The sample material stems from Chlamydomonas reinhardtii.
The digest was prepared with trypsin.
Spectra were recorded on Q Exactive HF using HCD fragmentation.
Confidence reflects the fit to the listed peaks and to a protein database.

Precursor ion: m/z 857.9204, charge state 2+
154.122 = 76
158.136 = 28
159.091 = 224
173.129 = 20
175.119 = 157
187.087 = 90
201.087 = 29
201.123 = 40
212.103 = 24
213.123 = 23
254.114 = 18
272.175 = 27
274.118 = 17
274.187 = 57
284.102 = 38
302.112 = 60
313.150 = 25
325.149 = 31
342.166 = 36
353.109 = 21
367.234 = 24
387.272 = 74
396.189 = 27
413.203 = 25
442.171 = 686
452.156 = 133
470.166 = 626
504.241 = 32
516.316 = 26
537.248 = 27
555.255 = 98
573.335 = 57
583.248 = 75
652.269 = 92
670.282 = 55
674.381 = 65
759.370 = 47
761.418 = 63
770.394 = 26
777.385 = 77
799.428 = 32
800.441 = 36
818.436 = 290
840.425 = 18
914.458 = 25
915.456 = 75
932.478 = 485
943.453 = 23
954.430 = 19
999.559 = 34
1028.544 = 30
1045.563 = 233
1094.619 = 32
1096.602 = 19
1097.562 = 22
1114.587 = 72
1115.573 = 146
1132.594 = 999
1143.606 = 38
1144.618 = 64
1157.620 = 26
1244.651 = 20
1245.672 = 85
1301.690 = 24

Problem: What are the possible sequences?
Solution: [Gln->pyro-Glu]-QGDWISLNGSTGEIVR, very high

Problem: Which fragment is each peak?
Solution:
| m/z | ion |
|---|---|
| 175.119 | y1 |
| 274.187 | y2 |
| 387.272 | y3 |
| 516.316 | y4 |
| 573.335 | y5 |
| 674.381 | y6 |
| 761.418 | y7 |
| 818.436 | y8 |
| 932.478 | y9 |
| 1045.563 | y10 |
| 1132.594 | y11 |
| 1245.672 | y12 |
| 470.166 | b4 |
| 583.248 | b5 |
| 670.282 | b6 |
| 954.430 | b9 |
| 915.456 | y9-NH3 |
| 1028.544 | y10-NH3 |
| 1114.587 | y11-H2O |
| 1115.573 | y11-NH3 |
| 452.156 | b4-H2O |
| 652.269 | b6-H2O |
| 442.171 | a4 |
| 555.255 | a5 |
| 173.129 | internal-IS-CO |
| 201.123 | internal-IS |
| 274.118 | internal-DW-CO |
| 302.112 | internal-DW |
| 159.091 | immonium W |

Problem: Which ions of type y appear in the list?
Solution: y1, y2, y3, y4, y5, y6, y7, y8, y9, y10, y11 and y12.

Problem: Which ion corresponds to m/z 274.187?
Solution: That peak, m/z 274.187, is y2: the last 2 residues (VR), charge 1+.

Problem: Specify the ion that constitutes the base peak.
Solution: m/z: 1132.594 | Ion: y11 | Description: the last 11 residues (SLNGSTGEIVR), charge 1+